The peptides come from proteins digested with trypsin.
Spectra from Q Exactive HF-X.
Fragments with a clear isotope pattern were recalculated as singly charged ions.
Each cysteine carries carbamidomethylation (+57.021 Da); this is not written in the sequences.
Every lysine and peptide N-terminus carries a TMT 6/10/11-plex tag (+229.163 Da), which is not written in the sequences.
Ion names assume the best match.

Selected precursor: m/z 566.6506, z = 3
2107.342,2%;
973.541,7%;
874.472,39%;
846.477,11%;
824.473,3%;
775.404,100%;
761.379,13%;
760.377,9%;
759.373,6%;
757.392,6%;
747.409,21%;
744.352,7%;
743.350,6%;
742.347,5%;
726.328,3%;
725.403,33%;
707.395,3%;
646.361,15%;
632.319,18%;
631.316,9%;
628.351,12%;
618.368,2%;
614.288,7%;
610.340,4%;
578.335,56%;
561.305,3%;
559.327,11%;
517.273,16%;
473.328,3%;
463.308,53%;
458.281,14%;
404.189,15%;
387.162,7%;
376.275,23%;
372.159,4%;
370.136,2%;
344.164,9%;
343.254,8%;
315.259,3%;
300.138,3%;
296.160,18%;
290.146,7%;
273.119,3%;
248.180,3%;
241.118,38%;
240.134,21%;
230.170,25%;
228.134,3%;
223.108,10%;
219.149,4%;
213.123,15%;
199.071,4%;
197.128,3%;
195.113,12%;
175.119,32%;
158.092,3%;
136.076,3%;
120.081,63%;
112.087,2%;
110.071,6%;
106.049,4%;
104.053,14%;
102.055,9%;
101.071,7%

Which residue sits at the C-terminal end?
K, lysine.

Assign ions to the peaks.
376.28  y1
463.31  y2
578.34  y3
725.40  y4
824.47  y5
343.25  b1
458.28  b2
559.33  b3
646.36  b4
775.40  b5
874.47  b6
973.54  b7
561.31  y3-NH3
707.40  y4-H2O
628.35  b4-H2O
757.39  b5-H2O
315.26  a1
618.37  a4
747.41  a5
846.48  a6
102.06  imm(E)
120.08  imm(F)
230.17  cleaved tag

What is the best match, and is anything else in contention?
LDTSEVVFN[Deamidated]SK
Estimated probability: 0.99

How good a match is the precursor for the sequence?
The mass error is +0.6 ppm, as the calculated m/z is 566.6502.

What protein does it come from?
Galectin-7 (LGALS7, P47929), residues 55 to 65.

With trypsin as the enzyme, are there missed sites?
Zero.